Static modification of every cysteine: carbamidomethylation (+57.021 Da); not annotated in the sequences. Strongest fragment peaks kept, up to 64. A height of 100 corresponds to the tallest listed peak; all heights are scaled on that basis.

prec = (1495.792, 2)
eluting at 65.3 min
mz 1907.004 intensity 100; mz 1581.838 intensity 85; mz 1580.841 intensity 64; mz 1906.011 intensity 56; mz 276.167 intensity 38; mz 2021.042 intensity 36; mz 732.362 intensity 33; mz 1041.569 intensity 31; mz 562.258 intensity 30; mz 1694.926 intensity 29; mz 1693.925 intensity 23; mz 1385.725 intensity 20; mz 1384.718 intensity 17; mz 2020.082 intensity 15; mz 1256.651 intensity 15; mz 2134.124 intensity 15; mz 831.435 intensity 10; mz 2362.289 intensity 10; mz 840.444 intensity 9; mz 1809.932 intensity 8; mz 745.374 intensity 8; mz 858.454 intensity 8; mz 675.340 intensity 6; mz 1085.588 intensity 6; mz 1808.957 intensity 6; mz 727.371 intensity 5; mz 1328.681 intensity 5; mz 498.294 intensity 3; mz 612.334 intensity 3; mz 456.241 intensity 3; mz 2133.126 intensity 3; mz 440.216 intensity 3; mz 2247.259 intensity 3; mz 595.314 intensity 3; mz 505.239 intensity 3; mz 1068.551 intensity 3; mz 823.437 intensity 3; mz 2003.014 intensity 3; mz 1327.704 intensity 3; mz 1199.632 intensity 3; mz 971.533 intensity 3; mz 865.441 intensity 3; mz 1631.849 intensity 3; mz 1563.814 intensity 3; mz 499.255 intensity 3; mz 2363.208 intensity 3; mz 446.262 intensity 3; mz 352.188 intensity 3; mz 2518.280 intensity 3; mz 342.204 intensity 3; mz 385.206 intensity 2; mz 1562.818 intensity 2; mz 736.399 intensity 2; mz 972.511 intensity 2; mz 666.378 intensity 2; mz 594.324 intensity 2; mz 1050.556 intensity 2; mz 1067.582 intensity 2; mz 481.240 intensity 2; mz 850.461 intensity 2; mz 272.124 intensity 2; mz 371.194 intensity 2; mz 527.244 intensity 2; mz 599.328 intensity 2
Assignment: LSSSVGVDLLNPDLPVGAGGTPLVGIGGGDTR (confidence 0.50); else LSSSVGVDLLNPDLPVGAGGTPLVGLGGGDTR (confidence 0.50)
Observed mass: 2989.569 Da
Peaks accounted for under the best match: int(GVD) (272.124); y2 (276.167); int(DLL) (342.204); int(VGVD) (371.194); int(GVDL) (385.206); int(LNPD) (440.216); b5-18 (456.241); y5 (505.239); y6 (562.258); b7-18 (612.334); y7 (675.340); b8-18 (727.371); y8 (732.362); b8 (745.374); y9 (831.435); b9-18 (840.444); b9 (858.454); b10 (971.533); y11 (1041.569); b11-18 (1067.582); b11-17 (1068.551); b11 (1085.588); y13 (1199.632); y14 (1256.651); y15 (1327.704); y16 (1384.718); y16 iso1 (1385.725); y18-18 (1562.818); y18-17 (1563.814); y18 (1580.841); y18 iso1 (1581.838); y19 (1693.925); y19 iso1 (1694.926); y20 (1808.957); y21 (1906.011); y21 iso1 (1907.004); y22-17 (2003.014); y22 (2020.082); y23 (2133.126)

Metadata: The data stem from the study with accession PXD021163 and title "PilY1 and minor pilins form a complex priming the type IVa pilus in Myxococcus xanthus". The sample material stems from Myxococcus xanthus DK 1622. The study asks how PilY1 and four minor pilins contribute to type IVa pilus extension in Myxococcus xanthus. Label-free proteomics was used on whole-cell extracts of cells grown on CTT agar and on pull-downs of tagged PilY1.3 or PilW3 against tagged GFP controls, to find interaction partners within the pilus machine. The sample: strain: DK1622 derivative. Proteolysis: trypsin. The data come from Q Exactive.